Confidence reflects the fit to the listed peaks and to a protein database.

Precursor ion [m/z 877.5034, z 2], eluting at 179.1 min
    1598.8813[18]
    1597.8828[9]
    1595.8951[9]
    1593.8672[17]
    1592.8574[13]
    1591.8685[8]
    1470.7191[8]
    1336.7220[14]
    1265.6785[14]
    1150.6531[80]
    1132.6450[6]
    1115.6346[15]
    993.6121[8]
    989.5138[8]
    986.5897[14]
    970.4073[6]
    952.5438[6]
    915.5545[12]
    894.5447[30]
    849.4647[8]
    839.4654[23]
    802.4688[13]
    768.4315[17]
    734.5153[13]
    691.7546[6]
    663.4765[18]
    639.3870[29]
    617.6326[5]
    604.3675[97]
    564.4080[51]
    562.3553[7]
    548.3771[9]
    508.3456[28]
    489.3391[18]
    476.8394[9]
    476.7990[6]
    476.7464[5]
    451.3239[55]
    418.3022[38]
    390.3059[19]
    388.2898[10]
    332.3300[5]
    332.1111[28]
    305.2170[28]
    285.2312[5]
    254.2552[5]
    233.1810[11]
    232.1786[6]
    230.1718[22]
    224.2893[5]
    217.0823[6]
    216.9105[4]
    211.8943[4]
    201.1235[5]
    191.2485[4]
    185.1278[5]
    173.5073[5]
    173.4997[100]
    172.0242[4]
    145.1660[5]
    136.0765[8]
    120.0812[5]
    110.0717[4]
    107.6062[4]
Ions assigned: {"internal LA": 185.13, "whole tag": 305.22, "a1": 390.31, "b1": 418.30, "y1": 451.32, "b2": 489.34, "y2": 508.35, "b3": 604.37, "y3": 639.39, "y4": 768.43, "b5": 802.47, "y5": 839.47, "b6": 915.55, "y6": 952.54, "b7": 986.59, "b8": 1115.63, "y8-H2O": 1132.65, "y8": 1150.65, "y9": 1265.68, "y10": 1336.72}
Top hit: (tmtpro)-IADPTLAEMGK(tmtpro) (0.99)
Formula: C65[13C]14H134N14[15N]4O23S; Matched intensity: 50%; Cleavages seen: 9 of 10; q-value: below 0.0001; Measured neutral mass: 1752.992 Da

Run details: The sample derives from Mus musculus. Proteins were proteolysed with trypsin. Instrument used: Orbitrap Fusion. Fragmentation used: HCD.